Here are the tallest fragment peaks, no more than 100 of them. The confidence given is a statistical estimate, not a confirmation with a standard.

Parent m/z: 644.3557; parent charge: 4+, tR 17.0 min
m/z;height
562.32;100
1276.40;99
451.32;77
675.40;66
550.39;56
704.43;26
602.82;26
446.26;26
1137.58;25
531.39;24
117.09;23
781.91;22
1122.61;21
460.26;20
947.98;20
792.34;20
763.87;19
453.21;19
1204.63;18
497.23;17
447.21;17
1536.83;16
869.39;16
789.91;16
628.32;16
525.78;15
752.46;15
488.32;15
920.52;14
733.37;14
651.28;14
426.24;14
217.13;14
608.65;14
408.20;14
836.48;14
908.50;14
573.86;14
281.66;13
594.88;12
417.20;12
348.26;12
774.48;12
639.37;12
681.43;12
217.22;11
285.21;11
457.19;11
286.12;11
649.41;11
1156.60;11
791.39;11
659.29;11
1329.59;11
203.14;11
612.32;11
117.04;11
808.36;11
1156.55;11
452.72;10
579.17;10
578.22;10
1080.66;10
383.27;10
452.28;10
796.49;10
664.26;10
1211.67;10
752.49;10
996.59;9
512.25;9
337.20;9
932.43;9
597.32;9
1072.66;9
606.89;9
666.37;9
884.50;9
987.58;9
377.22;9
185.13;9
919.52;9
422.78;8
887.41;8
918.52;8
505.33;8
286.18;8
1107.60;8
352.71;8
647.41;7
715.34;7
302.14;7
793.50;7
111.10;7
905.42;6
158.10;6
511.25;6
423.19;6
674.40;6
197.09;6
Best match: [TMTpro]-QELPFMATENIIMAMVK[TMTpro] (very high, 99%)
Modifications: a TMTpro tag on the N-terminus and a TMTpro tag on K17 | Molecular formula: C103[13C]14H194N22[15N]4O31S3 | Calculated mass: 2573.3917 Da | Cleavages seen: 8 of 16 | Protein match: Adenylosuccinate lyase (ADSL, P30566) | Taxon: Homo sapiens | Residues the ladder does not order: Q1-E2, P4-F5, M6-I11, I12-M13
Interpreted peaks: 451.32 = y1 | 550.39 = y2 | 681.43 = y3 | 752.46 = y4 | 996.59 = y6 | 562.32 = b2 | 675.40 = b3 | 919.52 = b5 | 1204.63 = b8-H2O | 647.41 = a3 | 302.14 = internal ATE | 447.21 = internal PFMA

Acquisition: Sampled organism(s): Homo sapiens. Experimental condition: run type: fraction series; material: spinal cord tissue; extract: high-pH reversed-phase peptide fraction; fraction: 24. Proteins were subjected to digestion with trypsin. The instrument in this experiment was Orbitrap Astral; ions were fragmented by HCD.